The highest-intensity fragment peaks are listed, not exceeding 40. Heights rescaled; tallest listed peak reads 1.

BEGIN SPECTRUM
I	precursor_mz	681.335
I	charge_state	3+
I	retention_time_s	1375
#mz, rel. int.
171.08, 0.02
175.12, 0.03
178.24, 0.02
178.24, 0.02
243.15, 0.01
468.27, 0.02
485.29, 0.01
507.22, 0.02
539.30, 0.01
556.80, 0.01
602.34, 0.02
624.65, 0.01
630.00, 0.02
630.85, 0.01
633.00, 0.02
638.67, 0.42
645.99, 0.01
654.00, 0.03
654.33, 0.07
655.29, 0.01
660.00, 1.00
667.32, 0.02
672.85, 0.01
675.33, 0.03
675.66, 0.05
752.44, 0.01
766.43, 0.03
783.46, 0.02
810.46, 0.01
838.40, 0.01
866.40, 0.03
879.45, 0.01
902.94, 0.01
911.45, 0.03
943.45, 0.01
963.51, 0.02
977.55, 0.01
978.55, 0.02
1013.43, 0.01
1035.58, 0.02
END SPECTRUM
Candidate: RSYVSSGEM[Oxidation]M[Oxidation]VGGLAPGRR (prob. 0.90)
Molecular formula: C83H140N28O28S2
Calculated monoisotopic mass: 2040.9833 Da
Bonds covered: 6 of 18
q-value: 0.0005
Observed mass: 2040.983 Da
Stretches of unproven order: S2-E8, M10-V11, G12-A15, P16-R18
Annotation: y1 (175.12), y4^2+ (243.15), y4-17 (468.27), y4 (485.29), b9^2+ (507.22), y5-17 (539.30), prec-64^3+ (660.00), prec-18^3+ (675.33), prec-17^3+ (675.66), y8-17 (766.43), y8 (783.46), a8 (838.40), b8 (866.40), y18-64^2+ (911.45), y18^2+ (943.45), b9 (1013.43)

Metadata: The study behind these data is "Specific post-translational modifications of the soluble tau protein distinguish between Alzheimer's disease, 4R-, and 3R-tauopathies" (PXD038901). Species sampled: Homo sapiens. Conditions of this sample: material: post mortem brain cortex. Protein digestion was performed with trypsin. Instrument: Orbitrap Fusion Lumos; fragmentation: HCD.